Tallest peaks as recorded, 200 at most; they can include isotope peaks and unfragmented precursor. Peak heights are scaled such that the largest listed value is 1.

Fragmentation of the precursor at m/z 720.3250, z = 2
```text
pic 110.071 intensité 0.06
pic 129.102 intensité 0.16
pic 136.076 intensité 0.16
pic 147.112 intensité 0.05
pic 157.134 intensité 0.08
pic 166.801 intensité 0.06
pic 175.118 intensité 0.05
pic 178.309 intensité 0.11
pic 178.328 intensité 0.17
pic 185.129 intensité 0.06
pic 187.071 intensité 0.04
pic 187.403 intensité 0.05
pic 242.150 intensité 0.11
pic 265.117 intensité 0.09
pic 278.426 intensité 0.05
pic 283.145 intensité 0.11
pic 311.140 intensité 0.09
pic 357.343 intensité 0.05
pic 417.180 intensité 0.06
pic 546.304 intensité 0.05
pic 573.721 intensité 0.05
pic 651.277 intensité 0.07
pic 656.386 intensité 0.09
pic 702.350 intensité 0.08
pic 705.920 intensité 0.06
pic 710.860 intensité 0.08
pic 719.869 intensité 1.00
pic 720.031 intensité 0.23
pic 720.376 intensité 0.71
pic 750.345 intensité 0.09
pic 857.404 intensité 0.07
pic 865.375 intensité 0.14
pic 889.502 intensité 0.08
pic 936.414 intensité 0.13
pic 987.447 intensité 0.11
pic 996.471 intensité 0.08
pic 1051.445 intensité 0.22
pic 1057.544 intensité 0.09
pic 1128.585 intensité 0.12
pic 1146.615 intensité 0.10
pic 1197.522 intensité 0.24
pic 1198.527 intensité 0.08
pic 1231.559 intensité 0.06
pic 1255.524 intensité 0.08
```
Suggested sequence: LAGFDADVENM(ox)GGK
Confidence: 99%
Modifications: oxidation on M11
Bonds covered: 8 of 13
Source protein: RNA helicase (FGENESH: predicted gene_1.663, A0A0K3C877)
Organism: Rhodotorula toruloides
Neutral mass: 1438.635 Da
Order taken from the database: L1-A2, E9-G13
Ion assignments:
m/z 147.11: y(1)+
m/z 651.28: y(6)+
m/z 750.35: y(7)+
m/z 865.38: y(8)+
m/z 936.41: y(9)+
m/z 1051.45: y(10)+
m/z 1255.52: y(12)+
m/z 185.13: b(2)+
m/z 242.15: b(3)+
m/z 129.10: y(1)-H2O+
m/z 157.13: a(2)+

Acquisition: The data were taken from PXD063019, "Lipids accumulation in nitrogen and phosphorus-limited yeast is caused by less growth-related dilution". The study's record names Yarrowia lipolytica and Rhodotorula toruloides. The sample: strain: IFO0880; material: cells; method: label-free data-dependent acquisition, Orbitrap Fusion Lumos. Digestion was done with trypsin. Ion dissociation was performed by HCD.